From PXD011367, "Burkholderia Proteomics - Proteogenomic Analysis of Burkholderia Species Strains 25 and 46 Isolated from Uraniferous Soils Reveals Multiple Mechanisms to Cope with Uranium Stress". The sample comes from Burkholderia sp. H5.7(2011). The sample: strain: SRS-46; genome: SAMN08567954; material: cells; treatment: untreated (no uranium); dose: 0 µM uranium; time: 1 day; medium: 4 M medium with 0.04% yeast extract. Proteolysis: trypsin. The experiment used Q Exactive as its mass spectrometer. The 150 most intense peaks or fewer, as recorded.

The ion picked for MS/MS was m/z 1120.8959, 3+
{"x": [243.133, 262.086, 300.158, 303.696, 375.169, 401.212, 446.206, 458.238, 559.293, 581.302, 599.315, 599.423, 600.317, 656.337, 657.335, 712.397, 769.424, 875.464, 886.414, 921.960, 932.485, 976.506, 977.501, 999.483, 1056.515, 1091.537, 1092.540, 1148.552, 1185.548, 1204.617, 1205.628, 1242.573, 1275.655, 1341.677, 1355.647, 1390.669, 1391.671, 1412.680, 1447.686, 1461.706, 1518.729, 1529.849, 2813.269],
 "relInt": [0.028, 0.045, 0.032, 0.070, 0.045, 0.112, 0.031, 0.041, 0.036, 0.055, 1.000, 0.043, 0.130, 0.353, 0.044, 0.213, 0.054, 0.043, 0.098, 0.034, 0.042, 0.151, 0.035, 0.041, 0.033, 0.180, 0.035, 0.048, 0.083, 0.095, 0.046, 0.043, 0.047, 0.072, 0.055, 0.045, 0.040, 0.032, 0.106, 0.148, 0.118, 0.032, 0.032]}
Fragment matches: 243.133 is int. LE | 262.086 is int. M(ox)N | 300.158 is y5²⁺ | 375.169 is int. IM(ox)N | 401.212 is y3 | 446.206 is int. AIM(ox)N | 581.302 is b6-H2O | 599.315 is b6 | 600.317 is b6 13C | 712.397 is y6 | 875.464 is y7 | 886.414 is b9 | 976.506 is y8 | 977.501 is y8 13C | 999.483 is b10 | 1056.515 is b11 | 1091.537 is y9 | 1092.540 is y9 13C | 1204.617 is y10 | 1205.628 is y10 13C | 1242.573 is b12 | 1275.655 is y11 | 1341.677 is b13 | 1390.669 is y12 | 1391.671 is y12 13C | 1412.680 is b14 | 1461.706 is y13
Putative peptide: LALEGDTGELGE(cam)VAIM(ox)NLADALDTYIPTPER (45%) / LALEGDTGELGEVAIM(ox)NLAD(cam)ALDTYIPTPER (20%) / something unlisted (35%)
Neutral mass: 3359.666 Da